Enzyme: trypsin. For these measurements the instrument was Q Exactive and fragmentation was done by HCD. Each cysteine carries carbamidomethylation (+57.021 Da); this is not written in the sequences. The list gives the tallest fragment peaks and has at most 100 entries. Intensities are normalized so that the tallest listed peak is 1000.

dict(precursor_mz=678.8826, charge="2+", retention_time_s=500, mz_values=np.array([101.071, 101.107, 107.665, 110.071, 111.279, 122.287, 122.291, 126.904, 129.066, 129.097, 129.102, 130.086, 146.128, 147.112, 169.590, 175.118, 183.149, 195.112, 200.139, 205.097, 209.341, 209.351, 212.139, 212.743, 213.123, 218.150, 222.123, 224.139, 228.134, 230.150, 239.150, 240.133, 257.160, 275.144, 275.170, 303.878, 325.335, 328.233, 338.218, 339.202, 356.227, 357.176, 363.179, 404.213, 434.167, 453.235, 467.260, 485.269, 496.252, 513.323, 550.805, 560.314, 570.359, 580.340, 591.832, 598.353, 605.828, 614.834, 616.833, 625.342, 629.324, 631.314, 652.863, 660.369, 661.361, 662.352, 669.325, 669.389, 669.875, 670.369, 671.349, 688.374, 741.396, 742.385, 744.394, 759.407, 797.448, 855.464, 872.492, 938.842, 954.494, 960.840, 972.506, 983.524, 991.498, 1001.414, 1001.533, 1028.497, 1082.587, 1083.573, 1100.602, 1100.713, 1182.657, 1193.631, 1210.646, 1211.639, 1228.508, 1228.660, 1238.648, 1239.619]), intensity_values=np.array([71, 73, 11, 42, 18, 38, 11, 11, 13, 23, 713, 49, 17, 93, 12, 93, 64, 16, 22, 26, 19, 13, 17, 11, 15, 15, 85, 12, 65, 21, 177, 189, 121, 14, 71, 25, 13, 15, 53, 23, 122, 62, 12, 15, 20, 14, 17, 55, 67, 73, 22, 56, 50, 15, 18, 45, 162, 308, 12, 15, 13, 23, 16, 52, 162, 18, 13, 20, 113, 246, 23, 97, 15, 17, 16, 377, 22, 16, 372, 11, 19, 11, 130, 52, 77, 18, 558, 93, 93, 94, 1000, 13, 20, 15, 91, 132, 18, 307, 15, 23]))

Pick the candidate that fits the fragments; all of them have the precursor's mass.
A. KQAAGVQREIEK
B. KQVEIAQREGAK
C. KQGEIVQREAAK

(B)

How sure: high
Peaks accounted for: 1100.60 [y10], 129.10 [y1-18], 1001.53 [y9], 759.41 [y7], 872.49 [y8], 614.83 [y11^2], 1228.66 [y11], 670.37 [precursor-17^2], 240.13 [b2-17], 239.15 [b2-18], 605.83 [b11^2], 1211.64 [y11-17], 356.23 [b3], 257.16 [b2], 669.88 [precursor-18^2], 688.37 [y6], 1083.57 [y10-17], 1082.59 [b9], 147.11 [y1], 1210.65 [b11], 101.11 [a1], 275.17 [y3], 101.07 [imm Q], 228.13 [internal QV], 357.18 [internal QVE], 560.31 [y5], 485.27 [b4], 338.22 [b3-18], 983.52 [y9-18], 570.36 [a5], 130.09 [y1-17], 598.35 [b5], 339.20 [b3-17], 671.35 [y6-17], 200.14 [y2-18], 550.81 [y10^2], 797.45 [b7], 669.39 [b6], 1182.66 [a11], 467.26 [b4-18], 742.39 [y7-17], 855.46 [y8-17], 218.15 [y2], 741.40 [y7-18], 404.21 [y4], 580.34 [b5-18], 1193.63 [b11-17], 328.23 [a3], 129.07 [internal GA]